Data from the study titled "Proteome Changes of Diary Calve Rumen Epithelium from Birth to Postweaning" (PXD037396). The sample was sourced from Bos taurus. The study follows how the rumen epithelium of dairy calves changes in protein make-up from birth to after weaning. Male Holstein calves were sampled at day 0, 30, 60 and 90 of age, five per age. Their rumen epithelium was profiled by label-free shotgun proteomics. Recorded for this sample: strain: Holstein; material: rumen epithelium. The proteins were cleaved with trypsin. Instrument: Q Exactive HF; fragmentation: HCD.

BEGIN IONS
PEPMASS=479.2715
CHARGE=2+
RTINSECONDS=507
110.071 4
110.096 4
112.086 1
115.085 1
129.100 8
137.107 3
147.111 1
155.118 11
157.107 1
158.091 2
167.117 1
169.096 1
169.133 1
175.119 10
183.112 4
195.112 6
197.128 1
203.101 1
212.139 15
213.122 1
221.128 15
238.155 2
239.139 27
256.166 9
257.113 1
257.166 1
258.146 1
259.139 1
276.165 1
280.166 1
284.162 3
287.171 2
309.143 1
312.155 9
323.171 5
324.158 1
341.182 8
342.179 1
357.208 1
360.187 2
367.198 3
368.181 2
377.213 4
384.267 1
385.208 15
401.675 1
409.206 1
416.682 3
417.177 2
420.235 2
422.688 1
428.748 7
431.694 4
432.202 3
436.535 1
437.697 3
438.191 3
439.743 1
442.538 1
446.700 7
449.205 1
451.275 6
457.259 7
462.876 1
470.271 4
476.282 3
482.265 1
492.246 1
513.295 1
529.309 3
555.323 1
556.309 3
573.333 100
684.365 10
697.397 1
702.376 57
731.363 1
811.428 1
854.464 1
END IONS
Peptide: (+26.02)-TKEPVTTR - probable
Precursor mass error: -0.7 ppm; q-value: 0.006
Marked peaks:
* 573.333 = y5
* 702.376 = y6
* 239.139 = b2-NH3
* 385.208 = b3
* 684.365 = y6-H2O
* 175.119 = y1
* 256.166 = b2
* 470.271 = parent-H2O^2
* 377.213 = y3
* 556.309 = y5-NH3
* 476.282 = y4
* 367.198 = b3-H2O
* 287.171 = y5^2
* 360.187 = y3-NH3
* 158.091 = y1-NH3
* 238.155 = b2-H2O
* 368.181 = b3-NH3
* 276.165 = y2
* 157.107 = y1-H2O
* 555.323 = y5-H2O
* 482.265 = b4
* 258.146 = KE internal
* 197.128 = PV internal
* 259.139 = y2-NH3
* 169.133 = PV-CO internal
* 112.086 = immonium R-NH3
* 203.101 = TT internal